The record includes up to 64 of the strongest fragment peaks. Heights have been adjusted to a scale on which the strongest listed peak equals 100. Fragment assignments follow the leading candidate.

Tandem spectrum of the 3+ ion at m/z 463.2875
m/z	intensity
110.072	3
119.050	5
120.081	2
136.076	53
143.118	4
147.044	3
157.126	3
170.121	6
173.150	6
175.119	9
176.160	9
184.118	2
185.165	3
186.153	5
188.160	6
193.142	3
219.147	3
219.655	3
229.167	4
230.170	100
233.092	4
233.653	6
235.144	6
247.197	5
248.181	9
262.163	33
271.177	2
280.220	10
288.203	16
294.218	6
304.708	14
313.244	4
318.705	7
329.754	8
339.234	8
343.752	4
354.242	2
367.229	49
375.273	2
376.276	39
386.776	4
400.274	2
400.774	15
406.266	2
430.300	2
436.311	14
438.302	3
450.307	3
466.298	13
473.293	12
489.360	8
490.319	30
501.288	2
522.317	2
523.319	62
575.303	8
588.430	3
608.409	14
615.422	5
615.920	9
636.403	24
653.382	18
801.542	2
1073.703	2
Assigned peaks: 376.276 y1 | 490.319 y2 | 653.382 y3 | 367.229 b1 | 184.118 b1^2+ | 466.298 b2 | 233.653 b2^2+ | 523.319 b3 | 262.163 b3^2+ | 636.403 b4 | 318.705 b4^2+ | 473.293 y2-NH3 | 339.234 a1 | 438.302 a2 | 608.409 a4 | 110.072 immonium H | 136.076 immonium Y | 230.170 intact tag
Ranking:
- [TMT6plex]-HVGLVYNK[TMT6plex]	very high
Mods: a TMT 6/10/11-plex tag on the N-terminus and a TMT 6/10/11-plex tag on K8
Theoretical neutral mass: 1386.8389 Da
Share of listed intensity explained: 66%
Measured neutral mass: 1386.841 Da

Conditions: The sample material stems from Emiliania huxleyi. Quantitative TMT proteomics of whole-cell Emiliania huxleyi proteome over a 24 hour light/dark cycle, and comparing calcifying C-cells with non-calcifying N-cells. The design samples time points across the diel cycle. The digest was prepared with trypsin. For these measurements the instrument was Q Exactive HF and fragmentation was done by HCD.